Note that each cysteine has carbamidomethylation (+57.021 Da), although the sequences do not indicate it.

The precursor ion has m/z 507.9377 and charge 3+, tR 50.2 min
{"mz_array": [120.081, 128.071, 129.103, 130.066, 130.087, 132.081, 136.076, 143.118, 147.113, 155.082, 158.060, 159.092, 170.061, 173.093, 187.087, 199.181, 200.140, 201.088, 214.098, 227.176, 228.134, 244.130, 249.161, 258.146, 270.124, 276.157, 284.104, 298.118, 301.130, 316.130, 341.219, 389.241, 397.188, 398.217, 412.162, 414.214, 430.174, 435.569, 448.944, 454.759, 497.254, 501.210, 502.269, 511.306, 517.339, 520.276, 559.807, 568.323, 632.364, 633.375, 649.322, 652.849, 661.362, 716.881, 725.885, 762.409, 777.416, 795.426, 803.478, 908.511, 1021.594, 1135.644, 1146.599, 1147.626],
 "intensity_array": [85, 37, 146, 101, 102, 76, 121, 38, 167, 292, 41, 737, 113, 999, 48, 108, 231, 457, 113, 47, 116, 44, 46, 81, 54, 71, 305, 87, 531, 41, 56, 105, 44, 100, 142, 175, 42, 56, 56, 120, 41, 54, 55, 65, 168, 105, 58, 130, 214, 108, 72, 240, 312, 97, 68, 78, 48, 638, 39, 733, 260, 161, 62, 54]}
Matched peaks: y1-H2O 129.103 | y1-NH3 130.087 | immonium Y 136.076 | y1 147.113 | immonium W 159.092 | a2 173.093 | internal IL-CO 199.181 | internal NI-CO 200.140 | b2 201.088 | internal IL 227.176 | internal NI 228.134 | internal DK 244.130 | y2-H2O 258.146 | y2 276.157 | internal EW-H2O 298.118 | internal WN 301.130 | internal EW 316.130 | internal NIL 341.219 | y3 389.241 | y6++ 398.217 | internal EWN-H2O 412.162 | internal WNI 414.214 | internal EWN 430.174 | y7++ 454.759 | b4 501.210 | y8++ 511.306 | y4 517.339 | internal LYDK 520.276 | y9-NH3++ 559.807 | y9++ 568.323 | y5 632.364 | y10-NH3++ 652.849 | y10++ 661.362 | y11-H2O++ 716.881 | y11++ 725.885 | y6-H2O 777.416 | y6 795.426 | y7 908.511 | y8 1021.594 | y9 1135.644
Candidate: AEWNILYDKLEK (99%)
Formula: C71H108N16O21
Mass error: +2.5 ppm
Backbone bonds with an ion: 11 of 11
Protein match: T-complex protein 1 subunit eta (CCT7, Q99832)
Stretches of unproven order: none

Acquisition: Sample from Homo sapiens. These are HCD spectra.